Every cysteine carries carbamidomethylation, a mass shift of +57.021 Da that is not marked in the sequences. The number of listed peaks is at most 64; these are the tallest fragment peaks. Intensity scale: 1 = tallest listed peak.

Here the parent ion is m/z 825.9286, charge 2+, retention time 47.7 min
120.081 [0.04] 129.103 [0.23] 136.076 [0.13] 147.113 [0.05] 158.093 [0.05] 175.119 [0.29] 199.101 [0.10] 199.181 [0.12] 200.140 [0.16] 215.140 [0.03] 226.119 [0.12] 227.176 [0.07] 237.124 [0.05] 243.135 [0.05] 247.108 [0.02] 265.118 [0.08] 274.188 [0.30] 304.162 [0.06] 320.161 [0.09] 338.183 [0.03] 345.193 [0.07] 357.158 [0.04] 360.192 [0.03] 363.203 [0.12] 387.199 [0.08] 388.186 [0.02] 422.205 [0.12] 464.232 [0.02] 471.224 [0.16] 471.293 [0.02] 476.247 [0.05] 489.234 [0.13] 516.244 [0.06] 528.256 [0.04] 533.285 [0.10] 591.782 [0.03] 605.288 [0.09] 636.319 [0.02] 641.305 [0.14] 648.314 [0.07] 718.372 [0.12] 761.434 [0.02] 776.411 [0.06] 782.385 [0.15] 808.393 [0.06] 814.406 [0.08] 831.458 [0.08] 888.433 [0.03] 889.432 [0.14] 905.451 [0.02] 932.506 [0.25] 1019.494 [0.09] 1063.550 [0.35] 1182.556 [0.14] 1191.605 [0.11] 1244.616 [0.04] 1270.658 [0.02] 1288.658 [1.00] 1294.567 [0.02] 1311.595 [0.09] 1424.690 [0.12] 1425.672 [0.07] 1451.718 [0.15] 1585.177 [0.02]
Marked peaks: 175.119: y1 +R, 274.188: y2 +V, 476.247: y4 +SD, 605.288: y5 +E, 718.372: y6 +L, 831.458: y7 +L, 932.506: y8 +T, 1063.550: y9 +M, 1191.605: y10 +Q, 1288.658: y11 +P, 1451.718: y12 +Y, 200.140: b2 +AK, 363.203: b3 +Y, 158.093: y1-NH3, 1270.658: y11-H2O, 636.319: y11-NH3++, 345.193: b3-H2O, 199.181: internal-LL-CO, 215.140: internal-TL, 226.119: internal-PQ, 227.176: internal-LL, 243.135: internal-LE, 357.158: internal-PQM, 136.076: Y immonium
Best match: AKYPQMTLLESDVR (secure, 99%)
PTMs: none | Elemental formula: C72H119N19O23S | Monoisotopic mass: 1649.8447 Da | Error: -1.2 ppm | Matched intensity: 56% | From protein: Periplasmic binding protein domain-containing protein (TPHV1_210032, A0A0B7GT29) | Neutral mass: 1649.843 Da | Order not shown by the fragments: A1-K2, S11-D12

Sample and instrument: Sample details: organism: Treponema phagedenis; material: cell pellet. The proteins underwent trypsin digestion. Run on Q Exactive.